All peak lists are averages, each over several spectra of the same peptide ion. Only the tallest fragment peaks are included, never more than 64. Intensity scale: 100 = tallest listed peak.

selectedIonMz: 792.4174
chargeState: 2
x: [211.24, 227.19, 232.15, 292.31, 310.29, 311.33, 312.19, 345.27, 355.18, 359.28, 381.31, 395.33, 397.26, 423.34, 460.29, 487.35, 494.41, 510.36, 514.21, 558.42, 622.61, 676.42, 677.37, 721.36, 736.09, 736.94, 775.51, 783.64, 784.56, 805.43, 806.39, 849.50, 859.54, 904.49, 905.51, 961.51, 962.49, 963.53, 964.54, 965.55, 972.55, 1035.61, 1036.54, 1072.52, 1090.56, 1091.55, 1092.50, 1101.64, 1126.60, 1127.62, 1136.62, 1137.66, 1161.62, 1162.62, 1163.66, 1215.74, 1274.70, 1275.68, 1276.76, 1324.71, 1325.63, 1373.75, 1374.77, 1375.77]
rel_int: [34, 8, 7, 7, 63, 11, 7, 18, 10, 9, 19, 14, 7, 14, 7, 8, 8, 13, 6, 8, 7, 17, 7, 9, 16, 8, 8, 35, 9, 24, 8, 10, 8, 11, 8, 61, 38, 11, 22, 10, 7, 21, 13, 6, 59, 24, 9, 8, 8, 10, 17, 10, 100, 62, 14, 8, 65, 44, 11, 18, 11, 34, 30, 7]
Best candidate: IPVIAEGVESEDVAR
Conf.: 0.99
Mods: none
Elemental formula: C68H114N18O25
Bonds covered: 11 of 14
Protein match: Probable cyclic di-GMP phosphodiesterase PdeI (pdeI, P75800)
Organism: Escherichia coli
Ion assignments: 345.27 y3 | 460.29 y4 | 676.42 y6 | 805.43 y7 | 904.49 y8 | 961.51 y9 | 1090.56 y10 | 1161.62 y11 | 1274.70 y12 | 1373.75 y13 | 736.09 y14(2+) | 211.24 b2 | 310.29 b3 | 423.34 b4 | 494.41 b5 | 1072.52 y10-18 | 292.31 b3-18 | 395.33 a4 | 783.64 prec-18(2+) | 677.37 y6 13C | 806.39 y7 13C | 905.51 y8 13C | 962.49 y9 13C | 1091.55 y10 13C | 1162.62 y11 13C | 1275.68 y12 13C | 1374.77 y13 13C

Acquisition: Taxonomy: Escherichia coli. Peptides were fragmented with HCD. Fragment m/z values are accurate only to about 0.5.